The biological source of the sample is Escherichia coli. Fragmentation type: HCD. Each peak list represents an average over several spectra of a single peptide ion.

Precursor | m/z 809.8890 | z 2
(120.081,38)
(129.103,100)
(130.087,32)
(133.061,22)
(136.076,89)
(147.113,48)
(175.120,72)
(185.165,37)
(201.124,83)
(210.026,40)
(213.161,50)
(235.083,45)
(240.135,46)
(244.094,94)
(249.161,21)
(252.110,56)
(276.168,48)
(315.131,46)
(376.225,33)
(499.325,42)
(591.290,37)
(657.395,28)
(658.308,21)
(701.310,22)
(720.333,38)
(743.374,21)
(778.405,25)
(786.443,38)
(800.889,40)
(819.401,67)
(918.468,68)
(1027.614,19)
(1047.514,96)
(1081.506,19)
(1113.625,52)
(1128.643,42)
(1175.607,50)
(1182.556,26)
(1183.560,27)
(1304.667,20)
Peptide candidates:
* DQAEKEVVD(+14.02)WETR: very high, 98%
PTMs: methylation on D9
Share of listed intensity explained: 39%
Protein: UPF0337 protein YjbJ (yjbJ, P68206)
Residues: 52-64
Stretches of unproven order: D1-Q2, W10-E11
Ions assigned:
(120.081,38) <none>
(129.103,100) <none>
(130.087,32) <none>
(133.061,22) <none>
(136.076,89) <none>
(147.113,48) <none>
(175.120,72) <y1>
(185.165,37) <none>
(201.124,83) <none>
(210.026,40) <none>
(213.161,50) <none>
(235.083,45) <none>
(240.135,46) <none>
(244.094,94) <b2>
(249.161,21) <none>
(252.110,56) <none>
(276.168,48) <y2>
(315.131,46) <b3>
(376.225,33) <none>
(499.325,42) <none>
(591.290,37) <y4>
(657.395,28) <none>
(658.308,21) <none>
(701.310,22) <b6>
(720.333,38) <y5>
(743.374,21) <y12-H2O^2+>
(778.405,25) <none>
(786.443,38) <none>
(800.889,40) <precursor-H2O^2+>
(819.401,67) <y6>
(918.468,68) <y7>
(1027.614,19) <none>
(1047.514,96) <y8>
(1081.506,19) <none>
(1113.625,52) <none>
(1128.643,42) <none>
(1175.607,50) <y9>
(1182.556,26) <none>
(1183.560,27) <none>
(1304.667,20) <none>